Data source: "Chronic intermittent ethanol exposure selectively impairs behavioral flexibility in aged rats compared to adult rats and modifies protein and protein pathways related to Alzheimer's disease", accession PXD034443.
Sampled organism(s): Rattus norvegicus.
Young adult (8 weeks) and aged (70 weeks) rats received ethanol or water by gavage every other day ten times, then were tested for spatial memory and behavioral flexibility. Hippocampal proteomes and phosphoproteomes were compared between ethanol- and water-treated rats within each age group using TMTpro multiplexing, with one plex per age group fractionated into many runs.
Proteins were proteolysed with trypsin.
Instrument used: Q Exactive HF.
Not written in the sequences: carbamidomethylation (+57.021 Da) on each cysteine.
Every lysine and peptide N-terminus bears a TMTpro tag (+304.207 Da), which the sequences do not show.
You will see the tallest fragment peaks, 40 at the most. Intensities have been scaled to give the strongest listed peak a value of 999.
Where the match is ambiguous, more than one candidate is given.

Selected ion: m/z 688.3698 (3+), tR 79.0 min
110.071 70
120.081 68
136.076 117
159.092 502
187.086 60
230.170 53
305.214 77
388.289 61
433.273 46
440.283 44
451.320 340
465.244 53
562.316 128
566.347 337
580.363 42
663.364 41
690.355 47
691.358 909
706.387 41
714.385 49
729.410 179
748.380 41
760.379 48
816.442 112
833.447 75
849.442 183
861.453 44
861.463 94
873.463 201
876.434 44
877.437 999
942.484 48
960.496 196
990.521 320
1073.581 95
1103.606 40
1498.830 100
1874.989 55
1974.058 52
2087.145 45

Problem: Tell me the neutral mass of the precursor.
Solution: Neutral mass: 2062.088 Da; formula: (m/z − 1.00728) × 3.

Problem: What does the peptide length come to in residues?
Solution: 13 amino acid residues.

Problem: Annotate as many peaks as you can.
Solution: {"imm Y": 136.076, "imm W": 159.092, "tag ion": 305.214, "b2": 433.273, "y1": 451.320, "b3": 562.316, "y2": 566.347, "a4": 663.364, "b4": 691.358, "y3": 729.410, "y4": 816.442, "a5": 849.442, "y5": 873.463, "b5": 877.437, "y6-H2O": 942.484, "y6": 960.496, "b6": 990.521, "y7": 1073.581, "b7": 1103.606}

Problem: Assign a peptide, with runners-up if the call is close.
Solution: GAEEWILSGSYDK (prob. 99%)

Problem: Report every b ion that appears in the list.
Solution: b2, b3, b4, b5, b6 and b7.

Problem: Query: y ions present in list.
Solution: y1, y2, y3, y4, y5, y6 and y7.

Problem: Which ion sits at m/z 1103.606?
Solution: m/z: 1103.606 | Ion: b7 | Description: the first 7 residues (GAEEWIL), charge 1+

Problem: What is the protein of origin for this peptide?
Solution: Ribosome biogenesis protein WDR12 (Wdr12, P61480), residues 109 to 121.